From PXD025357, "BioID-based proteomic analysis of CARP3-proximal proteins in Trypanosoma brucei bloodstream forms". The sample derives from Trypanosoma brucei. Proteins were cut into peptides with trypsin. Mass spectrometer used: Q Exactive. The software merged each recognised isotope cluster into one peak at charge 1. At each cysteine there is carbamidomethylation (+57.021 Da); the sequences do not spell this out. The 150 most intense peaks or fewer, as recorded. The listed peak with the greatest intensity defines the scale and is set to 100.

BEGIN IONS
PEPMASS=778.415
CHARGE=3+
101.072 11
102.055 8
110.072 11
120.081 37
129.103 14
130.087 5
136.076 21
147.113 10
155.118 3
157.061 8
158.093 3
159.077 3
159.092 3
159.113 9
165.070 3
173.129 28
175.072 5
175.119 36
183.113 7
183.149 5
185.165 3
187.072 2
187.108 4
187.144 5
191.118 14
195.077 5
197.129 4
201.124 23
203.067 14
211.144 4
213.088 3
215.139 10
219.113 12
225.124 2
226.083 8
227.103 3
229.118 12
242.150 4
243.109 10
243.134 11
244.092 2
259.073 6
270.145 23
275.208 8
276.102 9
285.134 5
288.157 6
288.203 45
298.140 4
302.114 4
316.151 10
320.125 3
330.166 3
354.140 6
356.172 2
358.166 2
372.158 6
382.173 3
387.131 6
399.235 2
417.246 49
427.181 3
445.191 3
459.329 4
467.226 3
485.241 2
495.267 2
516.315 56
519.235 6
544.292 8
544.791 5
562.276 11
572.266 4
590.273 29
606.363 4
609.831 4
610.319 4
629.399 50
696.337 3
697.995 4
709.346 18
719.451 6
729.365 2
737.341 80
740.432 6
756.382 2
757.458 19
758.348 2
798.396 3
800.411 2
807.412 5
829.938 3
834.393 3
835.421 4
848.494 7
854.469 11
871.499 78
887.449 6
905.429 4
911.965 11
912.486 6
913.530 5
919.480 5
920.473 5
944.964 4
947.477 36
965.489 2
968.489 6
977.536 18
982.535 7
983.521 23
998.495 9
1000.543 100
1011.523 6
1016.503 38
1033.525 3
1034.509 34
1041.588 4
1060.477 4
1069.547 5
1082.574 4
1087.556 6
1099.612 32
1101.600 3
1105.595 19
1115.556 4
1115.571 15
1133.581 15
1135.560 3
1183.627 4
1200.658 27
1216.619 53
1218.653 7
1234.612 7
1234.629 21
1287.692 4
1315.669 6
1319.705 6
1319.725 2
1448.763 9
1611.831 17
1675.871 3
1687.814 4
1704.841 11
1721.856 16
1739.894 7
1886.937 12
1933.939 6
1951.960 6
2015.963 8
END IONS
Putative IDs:
- FAYAHFPISVTVENQLVEIR - confident
Formula: C109H165N27O30
Calculated mass: 2332.2216 Da
Matched intensity: 71%
Annotated peaks: 1000.54 = y_8 | 737.34 = b_6 | 871.50 = y_7 | 516.32 = y_4 | 1216.62 = b_11-H2O | 629.40 = y_5 | 417.25 = y_3 | 288.20 = y_2 | 1016.50 = b_9-H2O | 120.08 = imm. F | 175.12 = y_1 | 947.48 = b_8 | 1034.51 = b_9 | 1099.61 = y_9 | 590.27 = b_5 | 173.13 = IS-CO internal | 1200.66 = y_10 | 983.52 = y_8-NH3 | 270.15 = SVT-H2O internal | 201.12 = IS internal | 136.08 = imm. Y | 1234.63 = b_11 | 757.46 = y_6 | 709.35 = a_6 | 1133.58 = b_10 | 1115.57 = b_10-H2O | 191.12 = a_2 | 219.11 = b_2 | 229.12 = VE internal | 1704.84 = b_15 | 562.28 = a_5 | 854.47 = y_7-NH3 | 101.07 = imm. Q | 110.07 = imm. H | 243.13 = EI internal | 243.11 = NQ internal | 215.14 = EI-CO internal | 159.11 = SV-CO internal | 226.08 = EN-H2O internal | 102.06 = imm. E | 183.11 = IS-H2O internal | 982.54 = y_8-H2O | 519.24 = YAHF internal | 740.43 = y_6-NH3 | 288.16 = SVT internal | 285.13 = HF internal | 183.15 = PI-CO internal | 919.48 = a_8 | 211.14 = PI internal | 242.15 = QL internal | 187.11 = SV internal | 1183.63 = y_10-NH3 | 1687.81 = b_15-NH3 | 572.27 = b_5-H2O | 330.17 = TVE internal | 834.39 = b_7 | 382.17 = b_3 | 158.09 = y_1-NH3 | 399.24 = y_3-H2O | 244.09 = EN internal | 225.12 = EI-H2O internal | 356.17 = AHF internal